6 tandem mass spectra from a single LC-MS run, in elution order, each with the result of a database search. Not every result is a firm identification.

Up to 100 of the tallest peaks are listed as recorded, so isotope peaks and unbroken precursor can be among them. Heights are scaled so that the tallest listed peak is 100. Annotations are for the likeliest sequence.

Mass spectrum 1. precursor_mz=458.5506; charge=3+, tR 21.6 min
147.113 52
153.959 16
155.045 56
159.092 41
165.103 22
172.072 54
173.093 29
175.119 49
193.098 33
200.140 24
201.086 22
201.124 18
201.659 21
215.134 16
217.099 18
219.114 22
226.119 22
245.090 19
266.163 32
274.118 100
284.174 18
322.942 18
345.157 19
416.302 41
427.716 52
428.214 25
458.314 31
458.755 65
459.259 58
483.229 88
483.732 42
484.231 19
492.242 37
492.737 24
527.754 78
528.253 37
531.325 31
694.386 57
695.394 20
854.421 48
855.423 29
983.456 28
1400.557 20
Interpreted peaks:
175.119  y1
416.302  y3
531.325  y4
266.163  y4++
694.386  y5
854.421  y6
427.716  y6++
983.456  y7
492.242  y7++
527.754  y8++
172.072  b2
200.140  y3-NH3++
483.229  y7-H2O++
155.045  b2-NH3
173.093  internal AE-CO
201.086  internal AE
219.114  internal FA
428.214  y6++ iso1
483.732  y7-H2O++ iso1
484.231  y7-H2O++ iso2
528.253  y8++ iso1
695.394  y5 iso1
855.423  y6 iso1
Proposed sequence: GNFAEC(cam)YDKIR as its M+1 isotope
P(correct): 99%
Stretches of unproven order: G1-N2, K9-I10

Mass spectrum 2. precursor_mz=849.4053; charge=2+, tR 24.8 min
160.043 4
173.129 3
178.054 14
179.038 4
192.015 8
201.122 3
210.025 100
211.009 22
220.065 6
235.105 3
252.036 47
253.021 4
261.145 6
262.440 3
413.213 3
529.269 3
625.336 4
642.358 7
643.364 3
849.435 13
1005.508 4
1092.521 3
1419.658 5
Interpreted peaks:
261.145  y2
529.269  b5
642.358  b6
1005.508  b9
1092.521  b10
625.336  b6-NH3
1419.658  b14-H2O
643.364  b6 iso1
Proposed sequence: KTNNAISFESNSGSLE
P(correct): 90%
Stretches of unproven order: K1-A5, S7-E9, N11-S14, L15-E16

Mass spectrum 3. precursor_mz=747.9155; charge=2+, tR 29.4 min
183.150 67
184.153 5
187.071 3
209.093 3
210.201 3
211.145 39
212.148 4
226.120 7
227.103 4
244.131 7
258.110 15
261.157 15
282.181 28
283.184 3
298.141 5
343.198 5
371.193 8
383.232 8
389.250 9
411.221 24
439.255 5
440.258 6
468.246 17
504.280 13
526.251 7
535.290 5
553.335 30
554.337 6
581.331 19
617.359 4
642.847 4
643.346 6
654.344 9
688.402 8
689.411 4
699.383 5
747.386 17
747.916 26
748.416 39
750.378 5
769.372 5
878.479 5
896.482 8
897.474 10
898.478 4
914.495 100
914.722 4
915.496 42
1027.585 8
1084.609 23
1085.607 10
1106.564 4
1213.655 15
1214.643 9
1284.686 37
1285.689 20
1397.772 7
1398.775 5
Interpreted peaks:
261.157  y2
389.250  y3
504.280  y4
617.359  y5
688.402  y6
914.495  y8
1027.585  y9
1084.609  y10
1213.655  y11
1284.686  y12
642.847  y12++
1397.772  y13
699.383  y13++
211.145  b2
282.181  b3
411.221  b4
468.246  b5
581.331  b6
878.479  b9
1106.564  b11
244.131  y2-NH3
896.482  y8-H2O
897.474  y8-NH3
183.150  a2
383.232  a4
553.335  a6
747.916  p++
187.071  internal EG
209.093  internal PE-H2O
227.103  internal PE
258.110  internal AEG
298.141  internal PEA
371.193  internal LAEG
526.251  internal PEAID
654.344  internal PEAIDK
184.153  a2 iso1
212.148  b2 iso1
283.184  b3 iso1
554.337  a6 iso1
643.346  y12++ iso1
689.411  y6 iso1
748.416  p++ iso1
898.478  y8-NH3 iso1
915.496  y8 iso1
1085.607  y10 iso1
1285.689  y12 iso1
1398.775  y13 iso1
Proposed sequence: PLAEGLPEAIDKNK
P(correct): 99%
Stretches of unproven order: P7-E8, N13-K14

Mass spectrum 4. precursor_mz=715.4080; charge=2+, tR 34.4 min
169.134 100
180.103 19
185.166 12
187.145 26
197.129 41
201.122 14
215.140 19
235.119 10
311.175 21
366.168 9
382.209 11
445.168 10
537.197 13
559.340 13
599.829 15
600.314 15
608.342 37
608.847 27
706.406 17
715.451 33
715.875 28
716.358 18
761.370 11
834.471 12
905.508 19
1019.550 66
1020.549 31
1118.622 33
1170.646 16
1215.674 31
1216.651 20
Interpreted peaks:
559.340  y5
706.406  y6
834.471  y7
905.508  y8
1019.550  y9
1118.622  y10
1215.674  y11
608.342  y11++
215.140  b2
599.829  y11-NH3++
197.129  b2-H2O
187.145  a2
382.209  internal PVNA
608.847  y11++ iso1
1020.549  y9 iso1
Proposed sequence: LTPVNAQFIDAIK
P(correct): 99%
Stretches of unproven order: L1-T2, I9-K13

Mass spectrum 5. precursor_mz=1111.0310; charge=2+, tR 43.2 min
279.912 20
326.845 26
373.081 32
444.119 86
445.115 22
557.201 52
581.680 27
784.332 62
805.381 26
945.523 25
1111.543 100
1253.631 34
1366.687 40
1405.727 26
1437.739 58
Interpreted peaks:
1366.687  y12
1437.739  y13
373.081  b3
444.119  b4
557.201  b5
784.332  b7
Proposed sequence: C(cam)N(-nh3)DALNIALEAVKESDFSNK
P(correct): 40%

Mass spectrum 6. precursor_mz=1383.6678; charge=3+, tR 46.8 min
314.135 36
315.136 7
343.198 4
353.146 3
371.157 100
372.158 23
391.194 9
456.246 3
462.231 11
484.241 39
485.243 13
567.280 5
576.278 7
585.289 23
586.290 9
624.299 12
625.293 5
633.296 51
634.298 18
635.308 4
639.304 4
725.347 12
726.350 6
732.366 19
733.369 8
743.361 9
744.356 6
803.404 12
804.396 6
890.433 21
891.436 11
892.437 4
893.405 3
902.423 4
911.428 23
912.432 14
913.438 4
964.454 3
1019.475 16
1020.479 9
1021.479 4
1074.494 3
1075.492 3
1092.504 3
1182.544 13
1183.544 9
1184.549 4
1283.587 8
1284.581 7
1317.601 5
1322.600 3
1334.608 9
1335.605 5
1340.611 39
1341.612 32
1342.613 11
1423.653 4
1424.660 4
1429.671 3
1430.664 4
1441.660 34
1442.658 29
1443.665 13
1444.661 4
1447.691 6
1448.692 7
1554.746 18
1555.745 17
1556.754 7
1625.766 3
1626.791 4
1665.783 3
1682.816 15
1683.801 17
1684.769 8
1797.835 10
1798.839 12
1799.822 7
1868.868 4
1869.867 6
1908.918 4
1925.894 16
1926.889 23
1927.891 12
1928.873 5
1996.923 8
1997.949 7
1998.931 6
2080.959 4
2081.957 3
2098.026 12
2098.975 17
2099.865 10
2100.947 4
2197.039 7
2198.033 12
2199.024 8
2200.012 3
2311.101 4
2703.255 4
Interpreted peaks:
1340.611  y10
1441.660  y11
1554.746  y12
1682.816  y13
1797.835  y14
2098.026  y17
2197.039  y18
1322.600  y10-H2O
1423.653  y11-H2O
1424.660  y11-NH3
1665.783  y13-NH3
890.433  y14-H2O++
2080.959  y17-NH3
1341.612  y10 iso1
1342.613  y10 iso2
1442.658  y11 iso1
1443.665  y11 iso2
1444.661  y11 iso3
1555.745  y12 iso1
1556.754  y12 iso2
1798.839  y14 iso1
2081.957  y17-NH3 iso1
2198.033  y18 iso1
2199.024  y18 iso2
2200.012  y18 iso3
Proposed sequence: LGHC(cam)PDPVLVNGEFSSSGPVNVSDKITFMC(cam)NDHYILK as its M+2 isotope
P(correct): 40%
Not ruled out: LGHC(cam)PDPVLVN(deam)GEFSSSGPVNVSDKITFMC(cam)NDHYILK as its M+1 isotope (prob. 20%)
The 1 Da shift has two readings: isotope or deamidation.

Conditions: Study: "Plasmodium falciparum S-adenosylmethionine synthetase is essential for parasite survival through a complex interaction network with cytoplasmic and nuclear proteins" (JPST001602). The sample: organism: Plasmodium falciparum; strain: NF54; extract: streptavidin pull-down of biotinylated proteins; method: nanoLC-MS/MS Orbitrap Exploris 480 DDA positive mode. The digest was prepared with trypsin. Fragmented using HCD.